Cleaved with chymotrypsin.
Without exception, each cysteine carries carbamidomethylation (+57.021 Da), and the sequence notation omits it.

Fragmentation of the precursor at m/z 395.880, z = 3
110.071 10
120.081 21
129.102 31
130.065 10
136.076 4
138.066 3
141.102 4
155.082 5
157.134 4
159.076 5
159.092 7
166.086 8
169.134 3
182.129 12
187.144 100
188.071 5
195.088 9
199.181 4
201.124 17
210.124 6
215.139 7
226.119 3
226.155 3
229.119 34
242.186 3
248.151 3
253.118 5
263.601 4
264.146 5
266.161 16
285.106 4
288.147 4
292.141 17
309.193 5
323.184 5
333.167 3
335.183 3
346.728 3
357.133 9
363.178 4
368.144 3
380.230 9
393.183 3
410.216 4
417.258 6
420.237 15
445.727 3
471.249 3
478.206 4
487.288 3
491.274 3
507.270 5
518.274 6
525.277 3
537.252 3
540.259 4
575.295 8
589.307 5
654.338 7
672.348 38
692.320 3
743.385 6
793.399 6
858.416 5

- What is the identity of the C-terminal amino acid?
  F (phenylalanine).

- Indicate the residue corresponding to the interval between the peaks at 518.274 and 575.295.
  Between the peaks lies a gap of 57.021, matching glycine (G), for which the residue mass is 57.021.

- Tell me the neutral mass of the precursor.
  1184.618 Da, from (m/z − 1.00728) × 3.

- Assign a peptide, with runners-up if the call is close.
  TILDAPGHKSF [99%]

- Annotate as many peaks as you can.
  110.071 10 imm(H)
120.081 21 imm(F)
129.102 31 unknown
130.065 10 unknown
136.076 4 unknown
138.066 3 unknown
141.102 4 unknown
155.082 5 unknown
157.134 4 unknown
159.076 5 unknown
159.092 7 unknown
166.086 8 y1
169.134 3 unknown
182.129 12 unknown
187.144 100 a2
188.071 5 unknown
195.088 9 unknown
199.181 4 unknown
201.124 17 unknown
210.124 6 unknown
215.139 7 b2
226.119 3 internal APG
226.155 3 unknown
229.119 34 unknown
242.186 3 unknown
248.151 3 unknown
253.118 5 y2
263.601 4 unknown
264.146 5 unknown
266.161 16 unknown
285.106 4 unknown
288.147 4 unknown
292.141 17 internal PGH
309.193 5 unknown
323.184 5 internal GHK
333.167 3 unknown
335.183 3 unknown
346.728 3 unknown
357.133 9 unknown
363.178 4 internal APGH
368.144 3 unknown
380.230 9 unknown
393.183 3 unknown
410.216 4 internal GHKS
417.258 6 unknown
420.237 15 internal PGHK
445.727 3 unknown
471.249 3 unknown
478.206 4 unknown
487.288 3 unknown
491.274 3 unknown
507.270 5 internal PGHKS
518.274 6 y4
525.277 3 unknown
537.252 3 unknown
540.259 4 unknown
575.295 8 y5
589.307 5 unknown
654.338 7 y6-H2O
672.348 38 y6
692.320 3 unknown
743.385 6 y7
793.399 6 unknown
858.416 5 y8

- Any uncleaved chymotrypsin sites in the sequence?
  After L3; 1 in total.

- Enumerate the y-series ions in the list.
  y1, y2, y4, y5, y6, y7 and y8.

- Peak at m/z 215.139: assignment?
  Peak m/z 215.139 -> b2: the first 2 residues (TI), charge 1+.